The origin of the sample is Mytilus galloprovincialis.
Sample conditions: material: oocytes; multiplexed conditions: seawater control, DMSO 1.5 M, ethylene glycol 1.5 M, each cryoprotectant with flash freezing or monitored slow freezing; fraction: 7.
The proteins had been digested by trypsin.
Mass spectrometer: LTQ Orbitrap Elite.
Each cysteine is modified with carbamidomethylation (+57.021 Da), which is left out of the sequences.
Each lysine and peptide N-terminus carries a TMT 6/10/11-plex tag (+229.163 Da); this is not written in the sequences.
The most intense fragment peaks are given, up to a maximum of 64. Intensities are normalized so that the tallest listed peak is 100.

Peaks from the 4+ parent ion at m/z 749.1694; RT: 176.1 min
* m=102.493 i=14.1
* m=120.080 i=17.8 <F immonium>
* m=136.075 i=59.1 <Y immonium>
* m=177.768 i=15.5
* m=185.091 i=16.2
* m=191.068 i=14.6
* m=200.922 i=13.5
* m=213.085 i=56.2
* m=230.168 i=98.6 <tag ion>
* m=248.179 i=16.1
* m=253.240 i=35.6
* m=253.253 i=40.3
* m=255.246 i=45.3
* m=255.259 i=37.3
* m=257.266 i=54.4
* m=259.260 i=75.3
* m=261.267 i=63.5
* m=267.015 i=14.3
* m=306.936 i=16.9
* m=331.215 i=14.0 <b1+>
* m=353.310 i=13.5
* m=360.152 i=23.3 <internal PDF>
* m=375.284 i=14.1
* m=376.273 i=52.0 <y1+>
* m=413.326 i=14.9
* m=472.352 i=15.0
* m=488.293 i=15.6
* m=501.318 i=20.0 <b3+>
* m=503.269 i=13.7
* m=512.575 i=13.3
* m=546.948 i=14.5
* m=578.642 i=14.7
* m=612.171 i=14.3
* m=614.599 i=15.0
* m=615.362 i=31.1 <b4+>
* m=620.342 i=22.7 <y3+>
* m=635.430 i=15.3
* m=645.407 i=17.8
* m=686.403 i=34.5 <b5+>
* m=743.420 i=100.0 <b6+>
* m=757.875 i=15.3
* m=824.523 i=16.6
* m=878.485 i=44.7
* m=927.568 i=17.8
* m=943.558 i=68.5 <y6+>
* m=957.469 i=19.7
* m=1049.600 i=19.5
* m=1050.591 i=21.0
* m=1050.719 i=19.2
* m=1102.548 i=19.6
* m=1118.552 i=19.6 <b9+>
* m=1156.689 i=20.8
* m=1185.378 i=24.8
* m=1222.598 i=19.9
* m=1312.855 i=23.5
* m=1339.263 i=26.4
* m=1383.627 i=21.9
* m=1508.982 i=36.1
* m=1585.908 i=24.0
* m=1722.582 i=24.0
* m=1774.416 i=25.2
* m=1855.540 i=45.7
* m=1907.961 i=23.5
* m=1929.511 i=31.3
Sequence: TIGNAGYPDFISDIKPILEDK
ID confidence: strong
PTMs: only the fixed ones | Explained intensity: 31% | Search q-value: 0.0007 | Protein match: Vitellogenin (MGAL_10B083961, A0A8B6F3S5) | Location: 581-601 | Precursor neutral mass: 2992.648 Da | Stretches of unproven order: I2-G3, Y7-D9, F10-K15, P16-L18, E19-D20